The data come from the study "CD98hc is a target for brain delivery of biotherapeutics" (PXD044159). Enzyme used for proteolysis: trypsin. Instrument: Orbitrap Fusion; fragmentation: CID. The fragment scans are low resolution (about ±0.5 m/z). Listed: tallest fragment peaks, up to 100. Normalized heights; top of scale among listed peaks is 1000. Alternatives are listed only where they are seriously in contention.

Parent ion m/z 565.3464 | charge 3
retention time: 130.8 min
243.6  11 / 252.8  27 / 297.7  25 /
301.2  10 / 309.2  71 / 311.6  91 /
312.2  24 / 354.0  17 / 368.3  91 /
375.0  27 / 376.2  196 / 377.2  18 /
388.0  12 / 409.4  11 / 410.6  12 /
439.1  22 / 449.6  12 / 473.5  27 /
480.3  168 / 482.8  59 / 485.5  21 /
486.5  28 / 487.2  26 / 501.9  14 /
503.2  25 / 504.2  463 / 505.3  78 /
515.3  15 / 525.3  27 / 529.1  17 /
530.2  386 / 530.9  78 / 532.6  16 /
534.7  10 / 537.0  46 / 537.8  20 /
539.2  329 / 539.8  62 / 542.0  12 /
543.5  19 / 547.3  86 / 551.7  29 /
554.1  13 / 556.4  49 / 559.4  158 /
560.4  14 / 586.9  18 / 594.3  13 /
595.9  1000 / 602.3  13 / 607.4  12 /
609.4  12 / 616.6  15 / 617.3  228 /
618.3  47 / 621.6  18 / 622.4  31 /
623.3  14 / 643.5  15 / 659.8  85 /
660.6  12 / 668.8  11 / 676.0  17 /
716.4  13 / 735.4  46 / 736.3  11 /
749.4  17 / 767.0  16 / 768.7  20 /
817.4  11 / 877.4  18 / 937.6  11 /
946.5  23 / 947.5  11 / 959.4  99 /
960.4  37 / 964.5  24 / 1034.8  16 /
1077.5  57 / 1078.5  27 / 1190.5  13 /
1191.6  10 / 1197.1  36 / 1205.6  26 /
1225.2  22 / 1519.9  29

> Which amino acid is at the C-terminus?
K, lysine.

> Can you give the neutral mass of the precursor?
1693.017 Da, the result of (m/z minus 1.00728) times 3.

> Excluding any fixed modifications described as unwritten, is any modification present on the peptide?
The answer is yes: a TMT 6/10/11-plex tag on the N-terminus and a TMT 6/10/11-plex tag on K11.

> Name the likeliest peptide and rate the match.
{"(+229.16)-TITGFQSLIQK(+229.16)": "99%"}

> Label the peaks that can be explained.
y1: 376.2
y2: 504.2
y2²⁺: 252.8
y3: 617.3
y3²⁺: 309.2
b6²⁺: 439.1
b7: 964.5
b7²⁺: 482.8
b8: 1077.5
b8²⁺: 539.2
b9²⁺: 595.9
b10²⁺: 659.8
y2-NH3: 487.2
b7-H2O: 946.5
b8-H2O²⁺: 530.2
precursor-H2O³⁺: 559.4
y1 13C: 377.2
y2 13C: 505.3
y3 13C: 618.3
b7-H2O 13C: 947.5
b8 13C: 1078.5

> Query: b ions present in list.
b6, b7, b8, b9 and b10.

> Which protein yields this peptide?
Myotubularin-related protein 10 (MTMR10, Q9NXD2), residues 427 to 437.